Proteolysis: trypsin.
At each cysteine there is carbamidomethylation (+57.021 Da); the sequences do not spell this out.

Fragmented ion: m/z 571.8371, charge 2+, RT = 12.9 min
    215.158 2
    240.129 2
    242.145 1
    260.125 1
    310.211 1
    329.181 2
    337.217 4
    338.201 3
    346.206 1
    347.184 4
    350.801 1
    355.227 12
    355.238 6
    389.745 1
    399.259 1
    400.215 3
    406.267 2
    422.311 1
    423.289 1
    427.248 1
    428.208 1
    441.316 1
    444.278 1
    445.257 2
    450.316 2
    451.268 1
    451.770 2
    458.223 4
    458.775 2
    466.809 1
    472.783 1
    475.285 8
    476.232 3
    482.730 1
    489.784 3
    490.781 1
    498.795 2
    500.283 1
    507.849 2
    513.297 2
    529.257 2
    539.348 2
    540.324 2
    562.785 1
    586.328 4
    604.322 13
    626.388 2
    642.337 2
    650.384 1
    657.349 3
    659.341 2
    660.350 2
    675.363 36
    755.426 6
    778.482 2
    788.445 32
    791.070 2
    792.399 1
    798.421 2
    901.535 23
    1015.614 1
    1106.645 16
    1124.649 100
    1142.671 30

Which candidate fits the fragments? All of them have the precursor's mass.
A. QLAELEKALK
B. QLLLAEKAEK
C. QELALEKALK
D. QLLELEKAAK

B, that is, QLLLAEKAEK.

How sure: 99%
Annotated peaks: {"y6": 675.363, "y7": 788.445, "prec": 1142.671, "y8": 901.535, "y5": 604.322, "y4": 475.285, "b3": 355.238, "y3": 347.184, "int EKAE": 458.223, "y5-H2O": 586.328, "b3-H2O": 337.217, "b3-NH3": 338.201, "y6-H2O": 657.349, "b9-H2O 2+": 489.784, "int AEKA": 400.215, "y3-H2O": 329.181, "b7-H2O": 778.482, "b4-H2O": 450.316, "b9 2+": 498.795, "b5": 539.348, "b6-H2O": 650.384, "y8 2+": 451.268, "b2": 242.145, "b7-H2O 2+": 389.745}